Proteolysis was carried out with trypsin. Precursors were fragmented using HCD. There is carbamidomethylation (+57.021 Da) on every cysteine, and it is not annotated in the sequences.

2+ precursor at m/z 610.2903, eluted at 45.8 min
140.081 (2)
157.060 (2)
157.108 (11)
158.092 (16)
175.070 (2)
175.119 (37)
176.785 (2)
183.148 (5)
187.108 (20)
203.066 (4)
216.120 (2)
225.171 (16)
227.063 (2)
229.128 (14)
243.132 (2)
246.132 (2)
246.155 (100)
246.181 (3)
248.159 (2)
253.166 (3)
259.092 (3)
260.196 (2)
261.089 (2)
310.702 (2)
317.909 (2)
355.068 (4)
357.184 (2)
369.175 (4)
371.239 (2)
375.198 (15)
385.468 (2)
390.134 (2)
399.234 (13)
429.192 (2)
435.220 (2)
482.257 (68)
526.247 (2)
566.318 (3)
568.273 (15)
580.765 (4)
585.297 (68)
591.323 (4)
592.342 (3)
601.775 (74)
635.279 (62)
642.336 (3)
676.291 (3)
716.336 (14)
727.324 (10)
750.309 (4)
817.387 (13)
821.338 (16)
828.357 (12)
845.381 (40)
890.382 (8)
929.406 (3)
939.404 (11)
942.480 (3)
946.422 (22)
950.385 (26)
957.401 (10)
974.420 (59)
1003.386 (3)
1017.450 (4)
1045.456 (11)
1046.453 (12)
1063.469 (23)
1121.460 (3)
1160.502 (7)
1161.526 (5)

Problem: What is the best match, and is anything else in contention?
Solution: RIEADMEEAR [very strong, 99%]

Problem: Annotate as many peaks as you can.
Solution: 157.108 y1-H2O+; 158.092 y1-NH3+; 175.119 y1+; 229.128 y2-NH3+; 243.132 internal IE; 246.155 y2+; 253.166 b2-NH3+; 259.092 internal EE; 261.089 internal ME; 357.184 y3-H2O+; 371.239 a3+; 375.198 y3+; 390.134 internal MEE; 399.234 b3+; 568.273 b5-NH3+; 585.297 b5+; 601.775 precursor-NH3++; 635.279 y5+; 716.336 b6+; 750.309 y6+; 817.387 a7+; 821.338 y7+; 828.357 b7-NH3+; 845.381 b7+; 946.422 a8+; 950.385 y8+; 957.401 b8-NH3+; 974.420 b8+; 1045.456 b9+; 1046.453 b9+ isotope; 1063.469 y9+

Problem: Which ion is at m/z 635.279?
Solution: For m/z 635.279, the assignment is y5+: the last 5 residues (MEEAR), charge 1+.